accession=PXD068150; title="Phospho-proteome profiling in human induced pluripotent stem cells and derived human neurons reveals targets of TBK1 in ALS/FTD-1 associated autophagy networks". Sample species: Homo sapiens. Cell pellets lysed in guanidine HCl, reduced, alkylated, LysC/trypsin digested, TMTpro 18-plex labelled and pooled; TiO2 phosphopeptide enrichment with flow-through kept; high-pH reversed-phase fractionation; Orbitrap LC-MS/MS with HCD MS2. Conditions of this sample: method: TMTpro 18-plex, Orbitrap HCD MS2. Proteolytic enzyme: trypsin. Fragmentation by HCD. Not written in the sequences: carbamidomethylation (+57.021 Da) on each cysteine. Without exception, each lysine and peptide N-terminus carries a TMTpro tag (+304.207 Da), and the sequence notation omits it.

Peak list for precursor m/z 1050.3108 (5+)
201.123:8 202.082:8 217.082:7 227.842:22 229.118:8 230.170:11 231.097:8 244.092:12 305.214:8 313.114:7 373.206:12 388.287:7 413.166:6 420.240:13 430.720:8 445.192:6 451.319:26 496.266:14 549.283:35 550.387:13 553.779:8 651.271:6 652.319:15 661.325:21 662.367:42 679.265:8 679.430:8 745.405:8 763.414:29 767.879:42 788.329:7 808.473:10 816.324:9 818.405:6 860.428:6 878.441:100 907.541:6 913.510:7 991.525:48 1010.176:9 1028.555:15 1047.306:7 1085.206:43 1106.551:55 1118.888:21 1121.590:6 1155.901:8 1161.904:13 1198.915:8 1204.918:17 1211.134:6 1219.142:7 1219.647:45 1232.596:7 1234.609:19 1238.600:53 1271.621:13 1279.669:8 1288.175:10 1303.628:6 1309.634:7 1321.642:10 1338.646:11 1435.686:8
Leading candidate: DELTDLDQSNVTEETPEGEEHHPVADTENKENEVEEVK
Match confidence: 99%
Molecular formula: C202[13C]21H351N51[15N]6O87; Theoretical neutral mass: 5246.5320 Da; Matched intensity: 77%; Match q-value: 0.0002; From protein: Isoform 3 of SERPINE1 mRNA-binding protein 1 (SERBP1, Q8NC51-3)
Interpreted peaks:
451.319  y1
550.387  y2
679.430  y3
808.473  y4
907.541  y5
1279.669  y8
913.510  y10^2
1028.555  y12^2
1121.590  y14^2
1219.647  y16^2
1288.175  y17^2
1085.206  y23^3
1118.888  y24^3
1161.904  y25^3
1204.918  y26^3
1238.600  y27^3
1271.621  y28^3
1309.634  y29^3
1338.646  y30^3
420.240  b1
549.283  b2
662.367  b3
763.414  b4
878.441  b5
991.525  b6
1106.551  b7
1234.609  b8
1321.642  b9
1435.686  b10
1211.134  y16-NH3^2
745.405  b4-H2O
860.428  b5-H2O
1303.628  b9-H2O
201.123  int. VT
202.082  int. SN
217.082  int. TD
229.118  int. DL
231.097  int. TE
244.092  int. DQ
413.166  int. PEGE
445.192  int. TDLD
679.265  int. PEGEEH
305.214  intact tag